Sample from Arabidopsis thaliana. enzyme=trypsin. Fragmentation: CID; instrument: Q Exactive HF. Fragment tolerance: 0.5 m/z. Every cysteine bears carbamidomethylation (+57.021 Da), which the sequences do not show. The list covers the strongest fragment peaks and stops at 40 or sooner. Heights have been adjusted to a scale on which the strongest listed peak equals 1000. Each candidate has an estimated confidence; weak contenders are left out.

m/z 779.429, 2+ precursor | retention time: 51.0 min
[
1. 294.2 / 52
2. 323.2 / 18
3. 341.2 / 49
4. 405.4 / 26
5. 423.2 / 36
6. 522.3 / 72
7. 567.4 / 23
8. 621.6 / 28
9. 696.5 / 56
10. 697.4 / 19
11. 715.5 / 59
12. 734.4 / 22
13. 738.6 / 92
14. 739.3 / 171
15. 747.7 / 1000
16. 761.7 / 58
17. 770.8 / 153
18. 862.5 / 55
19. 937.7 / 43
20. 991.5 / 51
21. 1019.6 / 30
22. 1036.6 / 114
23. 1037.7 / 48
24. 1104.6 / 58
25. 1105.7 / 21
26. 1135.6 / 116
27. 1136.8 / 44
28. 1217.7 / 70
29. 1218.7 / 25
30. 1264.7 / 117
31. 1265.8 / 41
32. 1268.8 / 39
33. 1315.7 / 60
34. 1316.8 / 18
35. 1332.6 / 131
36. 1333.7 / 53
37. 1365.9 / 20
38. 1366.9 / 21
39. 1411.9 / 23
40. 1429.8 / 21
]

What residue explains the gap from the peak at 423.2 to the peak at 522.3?
The distance between the peaks is 99.1, which fits the residue mass of valine (V), 99.1.

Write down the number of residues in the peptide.
13 residues in total.

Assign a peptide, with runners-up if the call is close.
KPDILEQLVVEM[Oxidation]K
Conf.: high

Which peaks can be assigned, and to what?
y2 = 294.2, b3-H2O = 323.2, b3 = 341.2, y3 = 423.2, y4 = 522.3, b5 = 567.4, b6 = 696.5, b6 isotope = 697.4, y12²⁺ = 715.5, y6 = 734.4, y7 = 862.5, b8 = 937.7, y8 = 991.5, b9-NH3 = 1019.6, b9 = 1036.6, b9 isotope = 1037.7, y9 = 1104.6, y9 isotope = 1105.7, b10 = 1135.6, b10 isotope = 1136.8, y10 = 1217.7, y10 isotope = 1218.7, b11 = 1264.7, b11 isotope = 1265.8, y11-NH3 = 1315.7, y11-NH3 isotope = 1316.8, y11 = 1332.6, y11 isotope = 1333.7, y12 = 1429.8

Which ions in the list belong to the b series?
b3, b5, b6, b8, b9, b10 and b11.

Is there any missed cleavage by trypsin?
None present.